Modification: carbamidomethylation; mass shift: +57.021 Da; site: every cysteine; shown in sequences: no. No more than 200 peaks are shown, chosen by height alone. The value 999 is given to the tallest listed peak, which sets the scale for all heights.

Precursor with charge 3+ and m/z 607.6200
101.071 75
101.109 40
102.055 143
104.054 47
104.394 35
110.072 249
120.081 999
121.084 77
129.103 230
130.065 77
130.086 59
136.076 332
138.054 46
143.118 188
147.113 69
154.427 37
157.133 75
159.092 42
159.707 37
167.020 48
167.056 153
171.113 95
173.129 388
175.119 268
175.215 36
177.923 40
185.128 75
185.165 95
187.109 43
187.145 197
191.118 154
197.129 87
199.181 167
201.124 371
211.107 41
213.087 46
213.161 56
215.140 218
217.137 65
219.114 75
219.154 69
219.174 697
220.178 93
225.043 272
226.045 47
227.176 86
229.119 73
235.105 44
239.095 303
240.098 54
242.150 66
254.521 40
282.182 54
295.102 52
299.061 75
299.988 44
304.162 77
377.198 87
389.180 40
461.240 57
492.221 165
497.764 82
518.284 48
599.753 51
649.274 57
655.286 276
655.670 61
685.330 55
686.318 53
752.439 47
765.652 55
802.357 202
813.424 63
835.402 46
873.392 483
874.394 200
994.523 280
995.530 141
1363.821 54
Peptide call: TVGMLSNMIAFYDMAR via the M+1 peak, probability 45%; or TVGMLSN(deam)MIAFYDMAR, probability 40%
Species: Homo sapiens
Neutral mass: 1819.838 Da (M+1 peak)
Fragment matches, taking the likeliest candidate: 175.119 y1 +R, 377.198 y3 +MA, 492.221 y4 +D, 655.286 y5 +Y, 802.357 y6 +F, 873.392 y7 +A, 201.124 b2 +TV, 389.180 b4 +GM, 685.330 b7-H2O, 686.318 b7-NH3, 173.129 a2, 104.054 immonium M, 120.081 immonium F, 136.076 immonium Y, 121.084 immonium F isotope, 874.394 y7 isotope

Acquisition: Species: Homo sapiens. Experimental condition: material: prostate tissue, FFPE radical prostatectomy; method: Super-SILAC spike-in standard, Q Exactive; extract: whole cell protein extract, FASP digest, SAX fractionation. The peptides come from proteins digested with trypsin. Fragmentation technique: HCD.